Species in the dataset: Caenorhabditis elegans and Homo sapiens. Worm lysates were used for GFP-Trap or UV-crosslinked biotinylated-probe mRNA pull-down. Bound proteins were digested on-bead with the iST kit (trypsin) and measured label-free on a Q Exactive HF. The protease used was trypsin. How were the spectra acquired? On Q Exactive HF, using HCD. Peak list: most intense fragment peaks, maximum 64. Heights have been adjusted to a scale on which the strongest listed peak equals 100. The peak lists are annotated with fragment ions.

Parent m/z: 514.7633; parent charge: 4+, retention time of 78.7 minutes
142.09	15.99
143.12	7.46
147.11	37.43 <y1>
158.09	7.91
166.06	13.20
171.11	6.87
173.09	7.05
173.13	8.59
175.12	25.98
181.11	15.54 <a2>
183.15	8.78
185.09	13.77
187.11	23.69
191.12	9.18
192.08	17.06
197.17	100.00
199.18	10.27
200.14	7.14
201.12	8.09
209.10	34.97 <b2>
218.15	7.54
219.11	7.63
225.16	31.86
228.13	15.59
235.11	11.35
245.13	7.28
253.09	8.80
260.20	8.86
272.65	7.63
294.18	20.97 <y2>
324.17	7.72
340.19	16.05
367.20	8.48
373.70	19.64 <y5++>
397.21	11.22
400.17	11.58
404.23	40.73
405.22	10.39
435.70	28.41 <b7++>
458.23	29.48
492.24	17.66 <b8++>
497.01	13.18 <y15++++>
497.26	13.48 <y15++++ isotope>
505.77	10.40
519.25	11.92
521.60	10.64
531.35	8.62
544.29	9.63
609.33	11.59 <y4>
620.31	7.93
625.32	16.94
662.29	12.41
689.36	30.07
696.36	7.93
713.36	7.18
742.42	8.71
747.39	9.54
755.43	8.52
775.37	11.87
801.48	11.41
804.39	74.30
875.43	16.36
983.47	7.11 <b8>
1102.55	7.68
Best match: AHDDRFQIIVDHK[Carboxymethyl]EFK (40%)
Measured neutral mass: 2055.024 Da